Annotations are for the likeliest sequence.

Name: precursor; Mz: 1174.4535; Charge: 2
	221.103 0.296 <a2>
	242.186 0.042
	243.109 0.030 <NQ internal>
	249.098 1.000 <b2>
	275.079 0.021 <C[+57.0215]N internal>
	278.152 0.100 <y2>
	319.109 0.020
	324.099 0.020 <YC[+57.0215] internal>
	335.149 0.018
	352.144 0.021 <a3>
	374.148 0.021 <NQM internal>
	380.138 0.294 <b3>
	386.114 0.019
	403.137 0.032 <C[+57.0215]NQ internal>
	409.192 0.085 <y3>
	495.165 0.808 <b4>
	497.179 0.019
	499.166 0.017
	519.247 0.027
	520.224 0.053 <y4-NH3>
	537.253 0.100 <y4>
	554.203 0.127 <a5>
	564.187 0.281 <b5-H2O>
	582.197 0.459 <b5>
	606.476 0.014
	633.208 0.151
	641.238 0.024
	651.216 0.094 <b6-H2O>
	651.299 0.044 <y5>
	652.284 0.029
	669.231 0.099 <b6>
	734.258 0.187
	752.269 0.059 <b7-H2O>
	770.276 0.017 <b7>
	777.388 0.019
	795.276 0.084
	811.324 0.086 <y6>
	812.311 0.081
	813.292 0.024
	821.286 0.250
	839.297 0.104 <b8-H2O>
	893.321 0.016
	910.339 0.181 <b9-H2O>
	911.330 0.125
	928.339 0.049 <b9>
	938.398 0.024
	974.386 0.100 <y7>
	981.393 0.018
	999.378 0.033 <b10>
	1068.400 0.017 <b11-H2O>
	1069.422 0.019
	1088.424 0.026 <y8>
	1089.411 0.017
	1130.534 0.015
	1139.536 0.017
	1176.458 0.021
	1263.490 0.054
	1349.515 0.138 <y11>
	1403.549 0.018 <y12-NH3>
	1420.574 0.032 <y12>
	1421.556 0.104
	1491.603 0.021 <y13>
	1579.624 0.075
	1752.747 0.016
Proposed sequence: [-17.0265]-QHMDSSTSAASSSNYC[+57.0215]NQMMK (firm)
Modifications: cyclisation to pyroglutamate on the N-terminus and carbamidomethylation on C16
Elemental formula: C91H142N28O37S4
Theoretical neutral mass: 2346.8974 Da
Matched intensity: 76%
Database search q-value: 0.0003
Taxon: Bos taurus
Neutral mass: 2346.892 Da
Order not shown by the fragments: Q1-H2, M20-K21

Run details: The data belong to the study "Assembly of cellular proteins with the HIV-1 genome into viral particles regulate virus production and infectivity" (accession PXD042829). The sample was obtained from Homo sapiens. Sample details: strain: SupT1; material: virion RNA interactome capture eluate (oligo(dT) capture of purified viral particles). Digestion of the proteins employed trypsin. These spectra were measured on Q Exactive. Where isotope peaks gave a fragment's charge, it was converted to its singly charged m/z.